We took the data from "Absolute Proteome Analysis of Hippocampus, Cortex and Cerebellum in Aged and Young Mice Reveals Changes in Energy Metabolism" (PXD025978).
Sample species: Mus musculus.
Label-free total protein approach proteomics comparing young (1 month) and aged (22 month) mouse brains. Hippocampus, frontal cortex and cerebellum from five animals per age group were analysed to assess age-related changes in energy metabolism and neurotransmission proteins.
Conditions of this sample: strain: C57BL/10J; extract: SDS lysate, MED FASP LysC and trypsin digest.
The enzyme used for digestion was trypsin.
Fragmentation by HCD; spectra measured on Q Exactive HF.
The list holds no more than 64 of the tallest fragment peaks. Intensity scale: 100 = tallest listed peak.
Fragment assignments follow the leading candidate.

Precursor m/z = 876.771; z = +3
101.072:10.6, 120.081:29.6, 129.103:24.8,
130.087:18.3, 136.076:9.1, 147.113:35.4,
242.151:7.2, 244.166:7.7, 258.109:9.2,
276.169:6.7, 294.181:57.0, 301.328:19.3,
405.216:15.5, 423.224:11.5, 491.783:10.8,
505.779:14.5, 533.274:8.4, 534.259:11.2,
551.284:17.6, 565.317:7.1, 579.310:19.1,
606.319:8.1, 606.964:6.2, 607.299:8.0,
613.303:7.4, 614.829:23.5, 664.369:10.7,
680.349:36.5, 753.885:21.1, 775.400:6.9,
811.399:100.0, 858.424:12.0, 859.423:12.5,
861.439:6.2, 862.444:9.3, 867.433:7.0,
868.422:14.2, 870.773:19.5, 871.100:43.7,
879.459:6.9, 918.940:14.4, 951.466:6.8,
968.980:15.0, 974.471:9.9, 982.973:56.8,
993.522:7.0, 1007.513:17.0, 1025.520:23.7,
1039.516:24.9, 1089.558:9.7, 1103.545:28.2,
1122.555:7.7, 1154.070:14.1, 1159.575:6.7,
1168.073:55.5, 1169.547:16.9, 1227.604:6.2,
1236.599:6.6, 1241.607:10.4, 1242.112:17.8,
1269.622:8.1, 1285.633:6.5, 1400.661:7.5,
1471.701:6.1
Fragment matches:
- y1 +K, 147.11
- y2 +F, 294.18
- y3 +E, 423.22
- y4 +Q, 551.28
- y5 +I, 664.37
- y7 +SQ, 879.46
- y8 +Q, 1007.51
- y9 +D, 1122.56
- y10 +F, 1269.62
- y11 +M, 1400.66
- y12 +A, 1471.70
- y14++ +VF, 859.42
- y21++, 1236.60
- b9++, 505.78
- b10++ +F, 579.31
- b11++ +A, 614.83
- b12++ +M, 680.35
- b13++ +F, 753.89
- b14++ +D, 811.40
- b16++ +QS, 918.94
- b17++ +Q, 982.97
- b18++ +I, 1039.52
- b19++ +Q, 1103.55
- b20++ +E, 1168.07
- b21++ +F, 1241.61
- y1-H2O, 129.10
- y1-NH3, 130.09
- y2-H2O, 276.17
- y3-H2O, 405.22
- y4-H2O, 533.27
- y4-NH3, 534.26
- y6-NH3, 775.40
- y7-H2O, 861.44
- y7-NH3, 862.44
- y21-H2O++, 1227.60
- b9-NH3, 993.52
- b11-NH3++, 606.32
- b17-NH3++, 974.47
- b20-NH3++, 1159.58
- p-H2O+++, 870.77
- p-NH3+++, 871.10
- internal QI, 242.15
- internal QE, 258.11
- Q immonium, 101.07
- F immonium, 120.08
- b21++ 13C, 1242.11
Candidates:
  RPQRATSNVFAMFDQSQIQEFK, 0.99
Modifications: none
Matched intensity: 82%
Cleavages seen: 15 of 21
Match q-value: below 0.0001
Order not fixed by the main ion series: P2-N8